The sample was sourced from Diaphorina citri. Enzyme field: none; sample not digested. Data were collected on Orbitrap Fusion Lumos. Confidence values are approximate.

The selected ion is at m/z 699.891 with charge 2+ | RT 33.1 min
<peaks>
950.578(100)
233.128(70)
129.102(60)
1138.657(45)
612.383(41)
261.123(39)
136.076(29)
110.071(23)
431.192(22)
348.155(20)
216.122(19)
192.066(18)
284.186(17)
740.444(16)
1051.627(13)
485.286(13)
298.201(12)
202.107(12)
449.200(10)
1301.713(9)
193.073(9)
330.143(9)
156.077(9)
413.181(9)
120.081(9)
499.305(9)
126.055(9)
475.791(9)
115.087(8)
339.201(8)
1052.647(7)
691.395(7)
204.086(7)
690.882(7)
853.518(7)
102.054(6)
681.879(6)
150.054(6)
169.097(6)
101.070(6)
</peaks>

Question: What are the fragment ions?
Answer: {"612.38": "y6", "740.44": "y7", "853.52": "y8", "950.58": "y9", "475.79": "y9^2", "1051.63": "y10", "1138.66": "y11", "1301.71": "y12", "261.12": "b2", "348.16": "b3", "449.20": "b4", "330.14": "b3-18", "431.19": "b4-18", "233.13": "a2", "690.88": "precursor-18^2", "339.20": "int PIQ", "101.07": "imm. Q", "136.08": "imm. Y"}

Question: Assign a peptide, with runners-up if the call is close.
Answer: PYSTPIQPVVRAA
How sure: secure